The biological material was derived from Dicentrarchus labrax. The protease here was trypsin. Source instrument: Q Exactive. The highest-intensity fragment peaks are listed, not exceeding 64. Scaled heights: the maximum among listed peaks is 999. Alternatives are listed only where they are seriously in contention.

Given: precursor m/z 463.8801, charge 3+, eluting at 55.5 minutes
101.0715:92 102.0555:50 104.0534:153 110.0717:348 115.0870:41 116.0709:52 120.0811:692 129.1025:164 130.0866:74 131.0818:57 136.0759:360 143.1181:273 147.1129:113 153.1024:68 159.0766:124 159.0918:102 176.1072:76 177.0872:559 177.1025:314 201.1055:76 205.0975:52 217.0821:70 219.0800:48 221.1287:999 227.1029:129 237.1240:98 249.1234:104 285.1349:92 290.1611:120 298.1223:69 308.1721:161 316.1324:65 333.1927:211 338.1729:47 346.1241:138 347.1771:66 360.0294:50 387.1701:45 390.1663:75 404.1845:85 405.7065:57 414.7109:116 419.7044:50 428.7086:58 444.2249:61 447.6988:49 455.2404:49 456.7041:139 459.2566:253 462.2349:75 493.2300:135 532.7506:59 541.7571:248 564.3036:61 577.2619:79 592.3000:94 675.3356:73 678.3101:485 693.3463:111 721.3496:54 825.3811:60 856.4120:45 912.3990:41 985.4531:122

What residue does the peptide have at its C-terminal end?
Residue: alanine (A).

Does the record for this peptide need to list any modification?
No, none.

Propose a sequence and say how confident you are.
GIHFHTYEPMSA (near certain)

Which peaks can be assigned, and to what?
177.0872 y2, 308.1721 b3, 455.2404 b4, 592.3000 b5, 693.3463 b6, 347.1771 b6++, 856.4120 b7, 428.7086 b7++, 985.4531 b8, 493.2300 b8++, 541.7571 b9++, 159.0766 y2-H2O, 387.1701 y4-H2O, 153.1024 b2-H2O, 290.1611 b3-H2O, 675.3356 b6-H2O, 338.1729 b6-H2O++, 419.7044 b7-H2O++, 532.7506 b9-H2O++, 143.1181 a2, 564.3036 a5, 219.0800 internal MS, 227.1029 internal EP, 285.1349 internal HF, 298.1223 internal PMS-H2O, 316.1324 internal PMS, 390.1663 internal YEP, 102.0555 imm. E, 104.0534 imm. M, 110.0717 imm. H, 120.0811 imm. F, 136.0759 imm. Y

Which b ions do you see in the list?
b3, b4, b5, b6, b7, b8 and b9.

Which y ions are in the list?
y2.